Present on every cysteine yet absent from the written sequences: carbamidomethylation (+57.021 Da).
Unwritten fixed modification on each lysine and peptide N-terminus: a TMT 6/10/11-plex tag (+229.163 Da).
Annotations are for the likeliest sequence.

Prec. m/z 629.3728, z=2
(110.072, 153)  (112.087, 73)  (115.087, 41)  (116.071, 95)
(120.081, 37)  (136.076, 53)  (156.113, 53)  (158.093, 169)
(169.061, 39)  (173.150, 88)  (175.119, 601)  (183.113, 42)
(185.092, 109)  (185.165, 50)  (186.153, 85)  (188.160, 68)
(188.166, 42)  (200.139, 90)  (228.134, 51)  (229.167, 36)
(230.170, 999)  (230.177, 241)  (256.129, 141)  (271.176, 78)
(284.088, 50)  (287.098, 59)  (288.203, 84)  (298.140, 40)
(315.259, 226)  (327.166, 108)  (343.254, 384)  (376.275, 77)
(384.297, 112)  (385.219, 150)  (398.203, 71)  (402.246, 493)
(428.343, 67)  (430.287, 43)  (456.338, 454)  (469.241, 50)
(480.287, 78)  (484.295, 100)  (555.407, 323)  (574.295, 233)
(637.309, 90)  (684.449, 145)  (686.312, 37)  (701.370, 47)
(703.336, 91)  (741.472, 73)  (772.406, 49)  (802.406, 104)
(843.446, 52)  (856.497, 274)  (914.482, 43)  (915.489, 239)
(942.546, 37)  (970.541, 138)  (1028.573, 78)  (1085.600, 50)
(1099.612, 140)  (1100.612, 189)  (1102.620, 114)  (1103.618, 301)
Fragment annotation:
  112.087 R-NH3 immonium
  158.093 y1-NH3
  175.119 y1
  200.139 internal-NL-CO
  228.134 internal-NL
  230.170 intact tag
  271.176 y2-NH3
  287.098 internal-GDN
  288.203 y2
  315.259 a1
  343.254 b1
  385.219 y3-NH3
  402.246 y3
  428.343 a2
  456.338 b2
  555.407 b3
  574.295 y5
  684.449 b4
  686.312 y6-NH3
  703.336 y6
  741.472 b5
  802.406 y7
  856.497 b6
  915.489 y8
  942.546 a7
  970.541 b7
Interpretation: LLVEGDNLR
Estimated probability: 99%
PTMs: only the fixed ones
Molecular formula: C52[13C]4H97N14[15N]O17
Calculated mass: 1256.7291 Da
Mass error: +1.5 ppm
Bond coverage: 8 of 8
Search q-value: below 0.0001
Species: Homo sapiens
Neutral mass: 1256.731 Da
Order not shown by the fragments: none

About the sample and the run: Sample origin: Homo sapiens. Experimental condition: run type: fraction series; material: cells; fraction: 3. Proteolysis was carried out with trypsin. Peptides were fragmented with HCD and the spectra were recorded on Q Exactive HF.